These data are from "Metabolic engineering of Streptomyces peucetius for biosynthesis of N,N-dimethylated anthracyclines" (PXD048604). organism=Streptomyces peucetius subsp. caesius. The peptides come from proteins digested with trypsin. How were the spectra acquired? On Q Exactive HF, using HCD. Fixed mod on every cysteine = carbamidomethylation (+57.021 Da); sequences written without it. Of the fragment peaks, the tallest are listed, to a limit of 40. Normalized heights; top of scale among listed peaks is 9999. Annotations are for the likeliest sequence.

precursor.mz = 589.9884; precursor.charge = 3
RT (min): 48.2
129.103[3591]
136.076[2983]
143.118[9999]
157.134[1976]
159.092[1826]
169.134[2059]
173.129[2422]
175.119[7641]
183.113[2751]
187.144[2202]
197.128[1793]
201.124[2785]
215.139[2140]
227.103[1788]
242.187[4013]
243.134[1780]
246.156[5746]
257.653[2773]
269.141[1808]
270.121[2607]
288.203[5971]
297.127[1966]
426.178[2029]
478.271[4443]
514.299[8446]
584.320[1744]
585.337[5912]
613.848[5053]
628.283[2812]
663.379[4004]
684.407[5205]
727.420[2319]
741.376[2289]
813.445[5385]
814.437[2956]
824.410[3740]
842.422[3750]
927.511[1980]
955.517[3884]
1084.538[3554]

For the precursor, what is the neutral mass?
Evaluating 3 × (m/z − 1.00728) gives 1766.943 Da.

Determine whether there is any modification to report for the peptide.
No.

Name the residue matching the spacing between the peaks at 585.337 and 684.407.
The peaks are 99.070 apart, matching valine (V) with residue mass 99.068.

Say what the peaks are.
175.119 (y1+) | 288.203 (y2+) | 514.299 (y4+) | 257.653 (y4++) | 585.337 (y5+) | 684.407 (y6+) | 813.445 (y7+) | 628.283 (b5+) | 741.376 (b6+) | 842.422 (b7+) | 955.517 (b8+) | 1084.538 (b9+) | 824.410 (b7-H2O+) | 927.511 (a8+) | 584.320 (precursor-NH3+++) | 187.144 (int(IT-CO)) | 197.128 (int(IT-H2O)) | 215.139 (int(IT)) | 227.103 (int(PE)) | 243.134 (int(EI))

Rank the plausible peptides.
MNRPEITIEVAPELR (prob. 99%)

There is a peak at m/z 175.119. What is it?
The peak at m/z 175.119 is the ion y1+, which here means the last residue (R), charge 1+.

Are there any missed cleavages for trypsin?
The peptide contains none.

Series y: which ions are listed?
y1, y2, y4, y5, y6 and y7.

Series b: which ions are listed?
b5, b6, b7, b8 and b9.